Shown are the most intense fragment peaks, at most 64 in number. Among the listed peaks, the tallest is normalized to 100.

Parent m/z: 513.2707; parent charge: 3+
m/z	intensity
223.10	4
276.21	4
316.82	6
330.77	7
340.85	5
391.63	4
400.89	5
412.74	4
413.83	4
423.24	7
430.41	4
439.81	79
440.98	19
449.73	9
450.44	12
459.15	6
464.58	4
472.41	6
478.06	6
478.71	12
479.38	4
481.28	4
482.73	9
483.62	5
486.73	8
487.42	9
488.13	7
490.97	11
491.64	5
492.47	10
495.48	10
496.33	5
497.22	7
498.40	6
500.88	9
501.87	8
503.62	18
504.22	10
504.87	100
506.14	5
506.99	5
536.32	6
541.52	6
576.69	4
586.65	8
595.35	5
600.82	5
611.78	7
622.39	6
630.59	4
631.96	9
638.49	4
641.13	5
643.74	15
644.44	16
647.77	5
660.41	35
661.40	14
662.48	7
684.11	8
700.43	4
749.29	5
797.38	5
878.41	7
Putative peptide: YRALGVPGEQEYR (0.99)
Mods: none
Calculated mass: 1536.7685 Da
Matched intensity: 27%
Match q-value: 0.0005
Measured neutral mass: 1536.790 Da
Residues the ladder does not order: Y1-L4, G5-V6, P7-E9, E11-R13
Marked peaks: 330.77 b6 2+, 439.81 y7 2+, 472.41 b9 2+, 487.42 b4-NH3, 504.22 b4, 536.32 b10 2+, 595.35 y4, 660.41 b6, 661.40 b6 M+1, 878.41 y7

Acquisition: Sample conditions: organism: Azotobacter chroococcum; strain: NCIMB 8003; material: cells. Digested with trypsin. The mass spectrometer used was Orbitrap Fusion, with CID as the fragmentation method. Low-resolution MS/MS; allow 0.5 m/z on fragment masses.